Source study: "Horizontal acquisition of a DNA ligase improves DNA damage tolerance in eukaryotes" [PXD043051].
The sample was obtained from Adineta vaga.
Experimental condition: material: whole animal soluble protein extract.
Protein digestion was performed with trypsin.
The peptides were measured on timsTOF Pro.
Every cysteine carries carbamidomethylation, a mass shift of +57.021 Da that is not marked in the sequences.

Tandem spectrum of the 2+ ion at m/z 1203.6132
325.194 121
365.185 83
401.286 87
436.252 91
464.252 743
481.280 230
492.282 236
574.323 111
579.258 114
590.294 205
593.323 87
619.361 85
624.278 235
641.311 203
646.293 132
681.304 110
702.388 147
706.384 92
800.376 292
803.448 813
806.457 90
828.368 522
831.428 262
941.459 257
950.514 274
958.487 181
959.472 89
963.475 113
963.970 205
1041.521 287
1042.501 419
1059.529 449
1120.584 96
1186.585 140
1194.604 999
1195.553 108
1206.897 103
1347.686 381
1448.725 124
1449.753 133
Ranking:
  QPVGVCGFITPWNFPSSMILR, probability 99%
Formula: C111H168N28O28S2
Cleavages seen: 10 of 20
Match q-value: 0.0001
Precursor neutral mass: 2405.212 Da
Residues whose order the peaks leave open: Q1-V3, G4-V5, G7-I9, P11-N13, S17-M18, I19-R21
What each peak is:
m/z 1194.60: prec-H2O++
m/z 803.45: y7+
m/z 464.25: b5-NH3+
m/z 828.37: b8-NH3+
m/z 1059.53: b10+
m/z 1042.50: b10-NH3+
m/z 1347.69: y11+
m/z 1041.52: y18++
m/z 950.51: y8+
m/z 941.46: b9-NH3+
m/z 624.28: b6-NH3+
m/z 481.28: b5+
m/z 963.97: y16++ isotope
m/z 641.31: b6+
m/z 958.49: b9+
m/z 1448.73: y12+
m/z 325.19: b3+
m/z 963.48: y16++
m/z 681.30: b7-NH3+
m/z 706.38: y6+
m/z 401.29: y3+
m/z 619.36: y5+
m/z 365.19: b4-NH3+